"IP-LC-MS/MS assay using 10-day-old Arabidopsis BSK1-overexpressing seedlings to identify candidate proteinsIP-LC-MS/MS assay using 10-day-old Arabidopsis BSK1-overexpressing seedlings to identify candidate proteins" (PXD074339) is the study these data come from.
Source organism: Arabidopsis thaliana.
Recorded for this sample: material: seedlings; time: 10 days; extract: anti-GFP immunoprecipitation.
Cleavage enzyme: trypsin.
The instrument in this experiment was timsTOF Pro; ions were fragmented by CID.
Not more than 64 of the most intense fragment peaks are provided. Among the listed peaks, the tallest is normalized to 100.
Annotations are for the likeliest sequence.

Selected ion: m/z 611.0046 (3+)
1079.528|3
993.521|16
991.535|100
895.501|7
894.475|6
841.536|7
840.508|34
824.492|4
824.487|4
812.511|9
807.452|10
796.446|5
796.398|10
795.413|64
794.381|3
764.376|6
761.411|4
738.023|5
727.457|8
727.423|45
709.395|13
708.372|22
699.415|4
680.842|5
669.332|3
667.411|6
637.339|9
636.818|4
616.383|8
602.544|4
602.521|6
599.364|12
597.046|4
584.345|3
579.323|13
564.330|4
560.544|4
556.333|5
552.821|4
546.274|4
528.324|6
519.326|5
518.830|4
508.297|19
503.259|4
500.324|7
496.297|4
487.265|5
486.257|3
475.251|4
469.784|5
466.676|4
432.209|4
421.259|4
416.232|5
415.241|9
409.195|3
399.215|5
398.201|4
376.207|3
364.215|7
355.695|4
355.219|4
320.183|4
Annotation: 508.297 is y4+; 708.372 is y6+; 795.413 is y7+; 894.475 is y8+; 991.535 is y9+; 552.821 is y10++; 415.241 is b4+; 528.324 is b5+; 599.364 is b6+; 727.423 is b7+; 364.215 is b7++; 840.508 is b8+; 487.265 is y9-H2O++; 500.324 is a5+; 812.511 is a8+
Proposed sequence: [+57.0215]-ATGKIAQIPVSEAYLGR
Estimated confidence: 50%
Other possibilities: ATGK[+57.0215]IAQIPVSEAYLGR (20%); anything else (30%)
These differ only in where the modification sits.